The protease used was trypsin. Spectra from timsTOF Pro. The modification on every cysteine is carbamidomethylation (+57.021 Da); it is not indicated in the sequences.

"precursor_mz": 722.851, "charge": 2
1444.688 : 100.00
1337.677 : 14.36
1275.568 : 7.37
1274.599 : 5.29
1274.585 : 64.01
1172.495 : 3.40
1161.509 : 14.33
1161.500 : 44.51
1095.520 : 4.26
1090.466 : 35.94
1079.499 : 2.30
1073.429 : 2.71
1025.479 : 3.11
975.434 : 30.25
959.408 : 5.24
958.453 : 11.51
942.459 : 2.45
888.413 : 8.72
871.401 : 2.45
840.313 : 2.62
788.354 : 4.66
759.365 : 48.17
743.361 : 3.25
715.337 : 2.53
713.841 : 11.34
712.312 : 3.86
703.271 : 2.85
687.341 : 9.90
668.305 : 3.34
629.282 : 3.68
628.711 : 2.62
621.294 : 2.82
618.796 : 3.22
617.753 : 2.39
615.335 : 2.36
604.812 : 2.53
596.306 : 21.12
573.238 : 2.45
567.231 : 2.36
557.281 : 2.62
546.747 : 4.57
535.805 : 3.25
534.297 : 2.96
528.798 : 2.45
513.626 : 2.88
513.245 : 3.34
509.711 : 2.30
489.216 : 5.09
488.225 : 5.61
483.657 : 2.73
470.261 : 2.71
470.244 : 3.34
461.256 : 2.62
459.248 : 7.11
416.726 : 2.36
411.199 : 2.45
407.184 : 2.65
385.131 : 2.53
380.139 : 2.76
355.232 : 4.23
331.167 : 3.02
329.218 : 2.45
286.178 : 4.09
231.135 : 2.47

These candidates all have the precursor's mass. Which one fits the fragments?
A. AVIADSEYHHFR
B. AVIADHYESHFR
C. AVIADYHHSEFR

The answer is AVIADSEYHHFR, option A. Per candidate, the matched b and y ions number 12 for A, 9 for B and 8 for C.

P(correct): 0.99
Annotation: 459.248 [y3]; 596.306 [y4]; 759.365 [y5]; 888.413 [y6]; 975.434 [y7]; 488.225 [y7 2+]; 1090.466 [y8]; 1161.509 [y9]; 1274.585 [y10]; 687.341 [y11 2+]; 355.232 [b4]; 470.261 [b5]; 871.401 [y6-NH3]; 1073.429 [y8-NH3]; 629.282 [y10-NH3 2+]; 713.841 [precursor-H2O 2+]; 1444.688 [precursor]; 567.231 [int. EYHH]